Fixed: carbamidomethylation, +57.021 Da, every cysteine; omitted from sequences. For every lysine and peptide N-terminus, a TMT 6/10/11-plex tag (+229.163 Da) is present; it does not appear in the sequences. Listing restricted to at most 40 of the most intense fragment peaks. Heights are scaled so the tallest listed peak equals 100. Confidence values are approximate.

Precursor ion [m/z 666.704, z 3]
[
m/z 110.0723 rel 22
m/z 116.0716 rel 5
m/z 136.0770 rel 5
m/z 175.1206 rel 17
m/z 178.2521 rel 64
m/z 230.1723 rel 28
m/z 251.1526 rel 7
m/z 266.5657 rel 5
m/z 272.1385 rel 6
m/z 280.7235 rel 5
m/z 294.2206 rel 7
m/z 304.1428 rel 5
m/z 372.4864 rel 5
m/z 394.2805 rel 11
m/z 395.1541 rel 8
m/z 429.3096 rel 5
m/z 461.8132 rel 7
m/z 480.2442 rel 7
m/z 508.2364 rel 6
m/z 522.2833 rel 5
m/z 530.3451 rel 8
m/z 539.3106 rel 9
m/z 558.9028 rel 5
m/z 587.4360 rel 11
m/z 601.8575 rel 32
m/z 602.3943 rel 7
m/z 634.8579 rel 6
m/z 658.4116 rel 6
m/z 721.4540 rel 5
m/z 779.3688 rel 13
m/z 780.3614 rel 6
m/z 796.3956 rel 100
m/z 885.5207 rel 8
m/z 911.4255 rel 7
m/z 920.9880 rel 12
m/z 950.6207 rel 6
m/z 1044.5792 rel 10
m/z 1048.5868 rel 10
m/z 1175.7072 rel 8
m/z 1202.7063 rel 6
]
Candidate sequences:
1. KVTYHDPCHLNR [near certain]
PTMs: only the fixed ones
Intensity explained: 61%
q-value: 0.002
Organism: Desulfitobacterium hafniense
Peaks accounted for:
y6: 796.3956
b6++: 601.8575
whole tag: 230.1723
immonium H: 110.0723
y1: 175.1206
y6-NH3: 779.3688
b1: 587.4360
b3++: 394.2805
y4: 539.3106
internal PCH: 395.1541
y7: 911.4255
b1++: 294.2206
internal HL: 251.1526
b4: 950.6207
y2-NH3: 272.1385
b6: 1202.7063
internal PCHL: 508.2364
immonium Y: 136.0770
y4-NH3: 522.2833

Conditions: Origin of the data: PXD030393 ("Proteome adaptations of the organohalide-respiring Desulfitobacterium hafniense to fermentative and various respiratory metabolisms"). Sample source (organism): Desulfitobacterium hafniense DCB-2. Sample details: strain: DCB-2; material: cells; extract: OFF-Gel peptide fraction; fraction: 12. Proteolytic enzyme: trypsin. Precursors were fragmented using HCD; instrument: Orbitrap Fusion Lumos.